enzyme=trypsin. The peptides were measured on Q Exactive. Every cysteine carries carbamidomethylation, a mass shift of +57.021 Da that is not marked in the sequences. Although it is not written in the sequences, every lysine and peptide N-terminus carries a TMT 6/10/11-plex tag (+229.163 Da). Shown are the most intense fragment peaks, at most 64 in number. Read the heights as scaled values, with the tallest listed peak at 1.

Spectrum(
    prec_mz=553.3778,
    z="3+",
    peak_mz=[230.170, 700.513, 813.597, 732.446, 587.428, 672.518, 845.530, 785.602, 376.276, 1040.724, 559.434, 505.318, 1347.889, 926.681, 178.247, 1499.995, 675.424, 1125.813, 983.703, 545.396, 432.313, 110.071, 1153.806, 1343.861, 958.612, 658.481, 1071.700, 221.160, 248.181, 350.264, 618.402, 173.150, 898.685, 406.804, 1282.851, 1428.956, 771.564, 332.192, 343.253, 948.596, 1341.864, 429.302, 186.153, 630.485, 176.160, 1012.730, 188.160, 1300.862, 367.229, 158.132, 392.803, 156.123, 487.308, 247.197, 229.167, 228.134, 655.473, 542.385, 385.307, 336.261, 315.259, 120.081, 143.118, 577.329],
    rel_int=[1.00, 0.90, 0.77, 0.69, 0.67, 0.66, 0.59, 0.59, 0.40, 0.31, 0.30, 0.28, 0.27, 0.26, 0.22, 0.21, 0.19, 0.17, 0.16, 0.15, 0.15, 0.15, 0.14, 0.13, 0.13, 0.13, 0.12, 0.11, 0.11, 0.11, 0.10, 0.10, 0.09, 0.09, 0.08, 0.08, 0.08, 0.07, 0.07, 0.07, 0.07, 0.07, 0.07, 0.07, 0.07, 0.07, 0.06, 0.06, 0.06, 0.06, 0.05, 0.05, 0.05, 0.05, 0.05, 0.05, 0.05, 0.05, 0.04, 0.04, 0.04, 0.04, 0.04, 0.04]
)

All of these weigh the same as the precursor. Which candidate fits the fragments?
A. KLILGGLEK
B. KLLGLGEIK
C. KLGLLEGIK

(A)

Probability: 99%
Interpreted peaks:
* 228.13 = int. LGG
* 230.17 = cleaved tag
* 376.28 = y1
* 487.31 = y2-H2O
* 505.32 = y2
* 559.43 = a1
* 587.43 = b1
* 618.40 = y3
* 672.52 = a2
* 675.42 = y4
* 700.51 = b2
* 732.45 = y5
* 785.60 = a3
* 813.60 = b3
* 845.53 = y6
* 898.69 = a4
* 926.68 = b4
* 958.61 = y7
* 983.70 = b5
* 1012.73 = a6
* 1040.72 = b6
* 1071.70 = y8
* 1125.81 = a7
* 1153.81 = b7
* 1282.85 = b8